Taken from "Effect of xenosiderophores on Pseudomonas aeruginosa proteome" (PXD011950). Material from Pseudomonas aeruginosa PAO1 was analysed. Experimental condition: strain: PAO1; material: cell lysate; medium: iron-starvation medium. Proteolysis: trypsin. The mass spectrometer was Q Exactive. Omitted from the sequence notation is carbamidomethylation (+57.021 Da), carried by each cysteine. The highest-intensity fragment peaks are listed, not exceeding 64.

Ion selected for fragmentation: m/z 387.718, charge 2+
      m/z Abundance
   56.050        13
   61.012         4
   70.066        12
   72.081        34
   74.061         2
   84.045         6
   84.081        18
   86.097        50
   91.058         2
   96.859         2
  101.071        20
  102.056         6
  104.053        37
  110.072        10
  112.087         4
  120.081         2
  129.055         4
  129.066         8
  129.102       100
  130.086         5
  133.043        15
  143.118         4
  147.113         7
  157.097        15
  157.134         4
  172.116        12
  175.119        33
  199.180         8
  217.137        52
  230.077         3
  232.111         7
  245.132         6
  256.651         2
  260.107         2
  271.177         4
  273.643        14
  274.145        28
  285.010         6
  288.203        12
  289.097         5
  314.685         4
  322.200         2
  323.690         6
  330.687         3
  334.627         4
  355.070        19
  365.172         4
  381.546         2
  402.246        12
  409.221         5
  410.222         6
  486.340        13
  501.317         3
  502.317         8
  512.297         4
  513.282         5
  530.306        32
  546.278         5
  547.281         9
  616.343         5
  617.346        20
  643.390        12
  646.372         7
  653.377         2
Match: GACVVLR (prob. 0.80)
Observed mass: 773.421 Da
Marked peaks:
72.081: immonium V
86.097: immonium L/I
101.071: a_2
112.087: immonium R-NH3
129.066: b_2
133.043: immonium C(cam)
175.119: y_1
271.177: y_2-NH3
288.203: y_2
289.097: b_3
323.690: y_5++
486.340: y_4
646.372: y_5